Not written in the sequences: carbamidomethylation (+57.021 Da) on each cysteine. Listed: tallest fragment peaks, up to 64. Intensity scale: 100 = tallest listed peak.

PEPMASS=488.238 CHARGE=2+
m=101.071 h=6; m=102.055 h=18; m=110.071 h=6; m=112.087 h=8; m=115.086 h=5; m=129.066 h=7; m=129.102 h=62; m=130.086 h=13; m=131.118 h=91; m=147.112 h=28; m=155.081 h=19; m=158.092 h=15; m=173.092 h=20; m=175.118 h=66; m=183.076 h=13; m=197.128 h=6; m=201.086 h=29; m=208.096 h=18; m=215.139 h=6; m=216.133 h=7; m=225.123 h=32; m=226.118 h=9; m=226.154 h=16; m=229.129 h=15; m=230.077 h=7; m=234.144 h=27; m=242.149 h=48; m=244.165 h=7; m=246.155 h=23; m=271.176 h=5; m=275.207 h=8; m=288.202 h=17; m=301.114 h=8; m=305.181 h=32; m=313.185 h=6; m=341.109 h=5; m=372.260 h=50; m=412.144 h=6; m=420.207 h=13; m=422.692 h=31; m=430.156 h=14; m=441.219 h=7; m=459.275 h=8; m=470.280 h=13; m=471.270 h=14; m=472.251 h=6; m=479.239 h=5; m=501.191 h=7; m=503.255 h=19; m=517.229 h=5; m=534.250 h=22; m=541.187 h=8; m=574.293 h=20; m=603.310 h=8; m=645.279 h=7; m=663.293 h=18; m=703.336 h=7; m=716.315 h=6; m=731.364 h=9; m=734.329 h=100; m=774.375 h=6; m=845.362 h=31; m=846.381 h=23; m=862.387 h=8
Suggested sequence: LQAENDASK - high
Share of listed intensity explained: 46%
Species: Homo sapiens
Residues whose order the peaks leave open: none
Assigned peaks: 101.071 is imm(Q), 102.055 is imm(E), 129.102 is y1-18, 130.086 is y1-17, 147.112 is y1, 216.133 is y2-18, 225.123 is b2-17, 234.144 is y2, 242.149 is b2, 301.114 is internal NDA, 305.181 is y3, 313.185 is b3, 420.207 is y4, 422.692 is y8-18^2, 430.156 is internal AEND, 479.239 is p-18^2, 517.229 is y5-17, 534.250 is y5, 645.279 is y6-18, 663.293 is y6, 716.315 is y7-18, 734.329 is y7, 845.362 is y8-17, 862.387 is y8

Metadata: Sample: Homo sapiens. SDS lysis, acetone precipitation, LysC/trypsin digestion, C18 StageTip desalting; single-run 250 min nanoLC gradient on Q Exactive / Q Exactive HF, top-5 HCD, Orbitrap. Experimental condition: material: cell line; strain: PEO4. Proteolysis was carried out with trypsin. MS2 fragmentation method: HCD.